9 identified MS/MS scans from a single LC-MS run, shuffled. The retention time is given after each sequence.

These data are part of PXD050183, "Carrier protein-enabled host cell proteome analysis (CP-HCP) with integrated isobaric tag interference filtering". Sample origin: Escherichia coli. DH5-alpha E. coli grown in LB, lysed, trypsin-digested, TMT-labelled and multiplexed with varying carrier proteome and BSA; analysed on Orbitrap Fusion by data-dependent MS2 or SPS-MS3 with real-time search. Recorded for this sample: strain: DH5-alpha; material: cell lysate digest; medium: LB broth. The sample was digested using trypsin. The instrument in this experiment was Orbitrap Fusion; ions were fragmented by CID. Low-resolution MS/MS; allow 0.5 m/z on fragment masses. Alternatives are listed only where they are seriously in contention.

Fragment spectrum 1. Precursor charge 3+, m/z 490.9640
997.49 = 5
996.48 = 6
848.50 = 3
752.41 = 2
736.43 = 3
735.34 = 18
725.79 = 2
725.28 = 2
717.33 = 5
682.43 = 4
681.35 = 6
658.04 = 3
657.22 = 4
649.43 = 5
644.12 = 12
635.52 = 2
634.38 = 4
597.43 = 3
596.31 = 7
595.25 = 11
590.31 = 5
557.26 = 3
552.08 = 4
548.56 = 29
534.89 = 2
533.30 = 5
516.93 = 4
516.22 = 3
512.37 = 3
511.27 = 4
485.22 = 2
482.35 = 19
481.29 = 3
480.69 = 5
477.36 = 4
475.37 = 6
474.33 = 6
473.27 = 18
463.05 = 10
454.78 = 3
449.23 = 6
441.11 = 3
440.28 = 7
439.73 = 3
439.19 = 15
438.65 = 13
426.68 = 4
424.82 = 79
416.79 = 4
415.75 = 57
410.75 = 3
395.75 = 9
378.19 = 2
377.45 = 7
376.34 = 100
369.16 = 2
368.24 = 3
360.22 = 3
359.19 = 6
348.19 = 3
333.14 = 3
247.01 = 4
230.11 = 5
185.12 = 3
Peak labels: 185.12 [b(2)], 376.34 [y(1)], 377.45 [y(1)+i], 395.75 [y(5)^2], 475.37 [y(2)], 511.27 [b(6)], 548.56 [b(12)^2], 590.31 [y(3)], 644.12 [y(11)^2], 681.35 [b(8)], 752.41 [b(9)], 996.48 [b(11)]
Candidate: AILAAAGIAEDVK[+229.1629] (0.99)
tR = 37.7 min

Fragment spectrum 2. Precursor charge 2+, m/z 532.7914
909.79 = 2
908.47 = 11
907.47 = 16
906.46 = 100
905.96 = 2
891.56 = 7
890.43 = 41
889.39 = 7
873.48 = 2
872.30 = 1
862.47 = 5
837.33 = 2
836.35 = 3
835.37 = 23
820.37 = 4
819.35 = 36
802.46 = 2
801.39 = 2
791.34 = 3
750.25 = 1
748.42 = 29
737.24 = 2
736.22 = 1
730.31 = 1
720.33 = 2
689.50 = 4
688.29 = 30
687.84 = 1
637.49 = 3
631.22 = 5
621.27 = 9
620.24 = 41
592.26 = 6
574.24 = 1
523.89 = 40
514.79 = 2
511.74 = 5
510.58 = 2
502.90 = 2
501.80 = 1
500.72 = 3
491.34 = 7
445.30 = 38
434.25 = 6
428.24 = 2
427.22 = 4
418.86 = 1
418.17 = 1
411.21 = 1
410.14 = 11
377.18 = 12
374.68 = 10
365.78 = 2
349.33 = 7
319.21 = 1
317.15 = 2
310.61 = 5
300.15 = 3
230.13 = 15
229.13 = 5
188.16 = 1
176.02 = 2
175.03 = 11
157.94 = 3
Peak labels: 175.03 [y(1)], 229.13 [y(2)-NH3], 300.15 [y(3)-NH3], 317.15 [y(3)], 349.33 [a(1)], 377.18 [b(1)], 427.22 [y(4)-H2O], 434.25 [b(2)], 445.30 [y(4)], 491.34 [b(3)], 523.89 [parent-H2O^2], 592.26 [a(4)], 620.24 [b(4)], 621.27 [b(4)+i], 631.22 [y(6)], 688.29 [y(7)], 720.33 [a(5)], 748.42 [b(5)], 791.34 [a(6)], 801.39 [b(6)-H2O], 802.46 [b(6)-NH3], 819.35 [b(6)], 820.37 [b(6)+i], 862.47 [a(7)], 890.43 [b(7)], 891.56 [b(7)+i]
Candidate: [+229.1629]-FGGEQAAR (0.99)
tR = 10.8 min

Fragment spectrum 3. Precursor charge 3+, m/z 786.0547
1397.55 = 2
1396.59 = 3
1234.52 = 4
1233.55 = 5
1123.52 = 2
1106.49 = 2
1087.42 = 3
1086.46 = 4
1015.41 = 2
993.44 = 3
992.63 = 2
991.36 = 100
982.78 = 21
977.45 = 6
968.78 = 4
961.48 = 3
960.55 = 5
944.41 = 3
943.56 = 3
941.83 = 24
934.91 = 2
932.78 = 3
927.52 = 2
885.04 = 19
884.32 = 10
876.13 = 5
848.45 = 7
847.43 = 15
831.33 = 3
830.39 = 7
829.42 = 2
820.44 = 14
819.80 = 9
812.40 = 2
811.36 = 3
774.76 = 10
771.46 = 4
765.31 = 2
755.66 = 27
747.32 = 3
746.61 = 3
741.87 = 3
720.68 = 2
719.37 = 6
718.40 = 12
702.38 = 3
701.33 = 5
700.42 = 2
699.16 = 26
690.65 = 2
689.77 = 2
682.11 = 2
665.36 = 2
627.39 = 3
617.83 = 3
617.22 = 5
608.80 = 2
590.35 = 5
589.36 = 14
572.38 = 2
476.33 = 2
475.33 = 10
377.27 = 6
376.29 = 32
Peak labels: 376.29 [y(1)], 377.27 [y(1)+i], 475.33 [y(2)], 476.33 [y(2)+i], 572.38 [y(3)-NH3], 589.36 [y(3)], 590.35 [y(3)+i], 617.22 [b(11)^2], 699.16 [b(12)^2], 700.42 [y(4)-H2O], 718.40 [y(4)], 719.37 [y(4)+i], 755.66 [b(13)^2], 819.80 [b(14)^2], 830.39 [y(5)-NH3], 831.33 [y(5)-NH3+i], 847.43 [y(5)], 848.45 [y(5)+i], 884.32 [b(15)^2], 941.83 [b(16)^2], 943.56 [y(6)-NH3], 944.41 [b(8)], 960.55 [y(6)], 961.48 [y(6)+i], 991.36 [b(17)^2], 1015.41 [b(9)], 1086.46 [b(10)], 1087.42 [b(10)+i], 1123.52 [y(7)], 1233.55 [b(11)], 1234.52 [b(11)+i], 1396.59 [b(12)], 1397.55 [b(12)+i]
Candidate: YGENSHQQAAFYIEENVK[+229.1629] (0.99)
tR = 18.4 min

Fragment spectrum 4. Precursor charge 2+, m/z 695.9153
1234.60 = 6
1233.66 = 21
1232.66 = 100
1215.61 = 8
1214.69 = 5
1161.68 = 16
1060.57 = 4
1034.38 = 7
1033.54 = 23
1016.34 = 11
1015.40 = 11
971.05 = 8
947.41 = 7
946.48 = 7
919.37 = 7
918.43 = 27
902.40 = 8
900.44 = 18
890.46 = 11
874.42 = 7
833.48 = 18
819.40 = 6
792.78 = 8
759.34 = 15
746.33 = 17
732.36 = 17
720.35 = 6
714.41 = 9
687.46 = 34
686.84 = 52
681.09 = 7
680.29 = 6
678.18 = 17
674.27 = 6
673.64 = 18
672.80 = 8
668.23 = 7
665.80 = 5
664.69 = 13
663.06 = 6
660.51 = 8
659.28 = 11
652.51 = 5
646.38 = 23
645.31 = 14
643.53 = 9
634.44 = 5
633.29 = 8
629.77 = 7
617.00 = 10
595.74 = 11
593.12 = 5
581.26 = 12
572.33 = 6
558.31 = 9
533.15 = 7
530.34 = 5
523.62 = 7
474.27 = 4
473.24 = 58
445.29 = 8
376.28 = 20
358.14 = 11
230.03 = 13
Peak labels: 358.14 [b(1)], 376.28 [y(1)], 445.29 [b(2)], 473.24 [y(2)], 474.27 [y(2)+i], 530.34 [a(3)], 558.31 [b(3)], 645.31 [b(4)], 659.28 [y(3)], 686.84 [parent-H2O^2], 714.41 [b(5)-H2O], 732.36 [b(5)], 746.33 [y(4)], 833.48 [y(5)], 890.46 [a(6)], 900.44 [b(6)-H2O], 918.43 [b(6)], 919.37 [b(6)+i], 946.48 [y(6)], 1015.40 [b(7)], 1033.54 [y(7)], 1034.38 [y(7)+i]
Candidate: [+229.1629]-QSLSSWPK[+229.1629] (0.99)
tR = 19.8 min

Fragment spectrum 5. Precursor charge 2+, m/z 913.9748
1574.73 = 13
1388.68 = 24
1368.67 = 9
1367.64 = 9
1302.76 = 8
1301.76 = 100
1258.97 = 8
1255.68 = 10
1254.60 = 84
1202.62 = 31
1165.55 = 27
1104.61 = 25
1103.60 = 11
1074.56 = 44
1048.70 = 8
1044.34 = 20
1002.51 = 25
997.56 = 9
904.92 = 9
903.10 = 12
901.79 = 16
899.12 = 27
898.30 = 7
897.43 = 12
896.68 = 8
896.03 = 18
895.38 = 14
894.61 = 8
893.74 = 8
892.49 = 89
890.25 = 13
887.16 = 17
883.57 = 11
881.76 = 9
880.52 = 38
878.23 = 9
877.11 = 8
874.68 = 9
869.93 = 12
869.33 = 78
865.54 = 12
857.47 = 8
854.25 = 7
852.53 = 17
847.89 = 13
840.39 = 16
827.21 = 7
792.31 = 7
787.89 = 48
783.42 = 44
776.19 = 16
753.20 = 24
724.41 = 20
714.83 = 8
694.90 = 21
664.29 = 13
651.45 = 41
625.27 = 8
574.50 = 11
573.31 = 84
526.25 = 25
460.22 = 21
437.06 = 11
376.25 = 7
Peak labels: 460.22 [b(2)], 526.25 [y(5)], 573.31 [b(3)], 574.50 [b(3)+i], 625.27 [y(6)], 753.20 [y(7)], 783.42 [b(5)], 840.39 [b(6)], 904.92 [parent-H2O^2], 1044.34 [y(10)], 1074.56 [b(8)], 1202.62 [b(9)], 1254.60 [y(12)], 1255.68 [y(12)+i], 1301.76 [b(10)], 1302.76 [b(10)+i], 1367.64 [y(13)], 1368.67 [y(13)+i], 1388.68 [b(11)], 1574.73 [b(13)]
Candidate: [+229.1629]-TELPIGAYQVSGEYA (0.99)
tR = 70.3 min

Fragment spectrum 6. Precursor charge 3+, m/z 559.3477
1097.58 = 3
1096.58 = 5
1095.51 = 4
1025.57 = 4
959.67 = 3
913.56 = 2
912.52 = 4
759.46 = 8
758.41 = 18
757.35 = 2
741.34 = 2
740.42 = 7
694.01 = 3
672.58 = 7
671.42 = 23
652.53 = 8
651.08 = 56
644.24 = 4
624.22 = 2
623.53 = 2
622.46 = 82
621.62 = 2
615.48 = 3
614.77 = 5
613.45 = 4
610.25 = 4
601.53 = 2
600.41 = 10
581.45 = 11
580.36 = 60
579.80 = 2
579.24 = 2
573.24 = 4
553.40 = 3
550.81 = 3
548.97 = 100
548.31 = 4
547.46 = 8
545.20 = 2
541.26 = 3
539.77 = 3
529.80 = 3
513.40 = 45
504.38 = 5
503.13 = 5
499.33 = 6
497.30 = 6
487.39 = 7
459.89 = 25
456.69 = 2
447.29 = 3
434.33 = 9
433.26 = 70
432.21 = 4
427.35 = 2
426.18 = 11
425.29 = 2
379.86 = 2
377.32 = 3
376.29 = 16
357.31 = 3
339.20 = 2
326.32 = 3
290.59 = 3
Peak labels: 376.29 [y(1)], 377.32 [y(1)+i], 379.86 [b(6)^2], 433.26 [y(2)], 434.33 [y(2)+i], 459.89 [y(7)^2], 487.39 [b(3)], 513.40 [b(9)^2], 548.97 [b(10)^2], 580.36 [y(3)], 581.45 [y(3)+i], 600.41 [b(4)], 601.53 [b(4)+i], 622.46 [b(11)^2], 651.08 [b(12)^2], 671.42 [b(5)], 672.58 [b(5)+i], 740.42 [b(6)-H2O], 741.34 [b(6)-H2O+i], 758.41 [b(6)], 759.46 [b(6)+i], 912.52 [b(8)], 913.56 [b(8)+i], 1025.57 [b(9)], 1096.58 [b(10)], 1097.58 [b(10)+i]
Candidate: [+229.1629]-SGILASPGIAFGK[+229.1629] (0.99)
tR = 79.8 min

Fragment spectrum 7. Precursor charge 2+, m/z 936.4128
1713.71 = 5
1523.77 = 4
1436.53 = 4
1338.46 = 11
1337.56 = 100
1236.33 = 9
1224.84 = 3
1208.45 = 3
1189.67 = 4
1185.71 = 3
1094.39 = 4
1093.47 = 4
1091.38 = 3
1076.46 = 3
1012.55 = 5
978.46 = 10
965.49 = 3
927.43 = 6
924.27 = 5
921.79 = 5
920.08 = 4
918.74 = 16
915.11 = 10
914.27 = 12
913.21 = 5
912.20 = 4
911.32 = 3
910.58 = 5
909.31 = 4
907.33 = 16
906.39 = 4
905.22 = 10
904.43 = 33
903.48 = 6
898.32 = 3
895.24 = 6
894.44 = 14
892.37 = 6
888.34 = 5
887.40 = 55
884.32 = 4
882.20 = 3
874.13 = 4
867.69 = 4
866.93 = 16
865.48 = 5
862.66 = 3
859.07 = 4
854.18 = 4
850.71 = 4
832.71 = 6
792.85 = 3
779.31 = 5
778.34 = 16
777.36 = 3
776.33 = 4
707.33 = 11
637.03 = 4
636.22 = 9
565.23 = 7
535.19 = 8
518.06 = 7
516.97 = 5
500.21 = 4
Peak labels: 518.06 [b(5)-NH3], 535.19 [b(5)], 565.23 [y(4)], 636.22 [y(5)], 637.03 [y(5)+i], 707.33 [y(6)], 778.34 [y(7)], 779.31 [b(7)], 894.44 [b(8)], 895.24 [b(8)+i], 907.33 [y(8)], 927.43 [parent-H2O^2], 965.49 [b(9)], 978.46 [y(9)], 1093.47 [y(10)], 1094.39 [b(10)], 1208.45 [a(12)], 1236.33 [b(12)], 1337.56 [y(12)], 1338.46 [y(12)+i], 1436.53 [b(14)], 1523.77 [y(14)]
Candidate: FSNGEPFDAEAAAENFR (0.99)
tR = 27.5 min

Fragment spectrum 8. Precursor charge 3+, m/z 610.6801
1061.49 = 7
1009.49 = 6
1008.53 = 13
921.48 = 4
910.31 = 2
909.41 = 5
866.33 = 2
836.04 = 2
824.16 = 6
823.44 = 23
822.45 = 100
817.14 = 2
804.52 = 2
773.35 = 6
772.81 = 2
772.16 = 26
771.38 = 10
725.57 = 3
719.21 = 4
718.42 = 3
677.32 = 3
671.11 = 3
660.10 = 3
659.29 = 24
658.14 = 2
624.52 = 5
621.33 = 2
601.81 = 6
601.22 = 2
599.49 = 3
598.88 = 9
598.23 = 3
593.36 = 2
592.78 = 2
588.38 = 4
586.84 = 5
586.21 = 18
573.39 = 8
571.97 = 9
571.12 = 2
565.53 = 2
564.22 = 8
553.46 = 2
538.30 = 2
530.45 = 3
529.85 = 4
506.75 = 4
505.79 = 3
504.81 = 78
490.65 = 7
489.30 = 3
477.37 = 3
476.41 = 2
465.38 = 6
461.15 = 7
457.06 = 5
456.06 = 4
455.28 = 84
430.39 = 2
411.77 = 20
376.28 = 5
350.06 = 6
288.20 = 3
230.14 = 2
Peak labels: 376.28 [y(1)], 411.77 [y(5)^2], 455.28 [b(6)^2], 477.37 [y(2)], 504.81 [b(7)^2], 529.85 [y(7)^2], 553.46 [b(8)^2], 586.21 [y(8)^2], 659.29 [b(4)], 660.10 [b(4)+i], 677.32 [b(10)^2], 822.45 [y(5)], 823.44 [y(5)+i], 909.41 [b(6)], 910.31 [b(6)+i], 921.48 [y(6)], 1008.53 [b(7)], 1009.49 [b(7)+i]
Candidate: [+229.1629]-AENDLHVPTFTK[+229.1629] (0.99)
tR = 28.7 min

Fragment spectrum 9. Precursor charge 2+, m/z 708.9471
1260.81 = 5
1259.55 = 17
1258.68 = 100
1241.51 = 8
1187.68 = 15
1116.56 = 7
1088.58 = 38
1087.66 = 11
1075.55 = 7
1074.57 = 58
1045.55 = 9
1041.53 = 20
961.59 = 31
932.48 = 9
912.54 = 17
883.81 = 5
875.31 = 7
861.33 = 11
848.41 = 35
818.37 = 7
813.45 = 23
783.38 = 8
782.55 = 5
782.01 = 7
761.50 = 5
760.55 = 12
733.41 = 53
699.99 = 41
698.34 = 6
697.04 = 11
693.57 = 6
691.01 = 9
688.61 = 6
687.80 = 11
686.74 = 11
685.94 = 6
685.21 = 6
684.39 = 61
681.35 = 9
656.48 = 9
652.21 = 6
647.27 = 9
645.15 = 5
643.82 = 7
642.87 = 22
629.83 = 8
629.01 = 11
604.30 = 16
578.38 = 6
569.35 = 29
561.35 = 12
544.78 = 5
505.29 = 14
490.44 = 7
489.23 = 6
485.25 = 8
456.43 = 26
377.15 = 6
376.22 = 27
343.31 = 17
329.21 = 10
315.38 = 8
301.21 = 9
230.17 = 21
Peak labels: 343.31 [b(1)], 376.22 [y(1)], 377.15 [y(1)+i], 456.43 [b(2)], 505.29 [y(2)], 569.35 [b(3)], 604.30 [y(3)], 684.39 [b(4)], 685.21 [b(4)+i], 699.99 [parent-H2O^2], 733.41 [y(4)], 813.45 [b(5)], 848.41 [y(5)], 912.54 [b(6)], 961.59 [y(6)], 1041.53 [b(7)], 1074.57 [y(7)], 1075.55 [y(7)+i]
Candidate: [+229.1629]-ILLDEVEK[+229.1629] (0.99)
tR = 55.7 min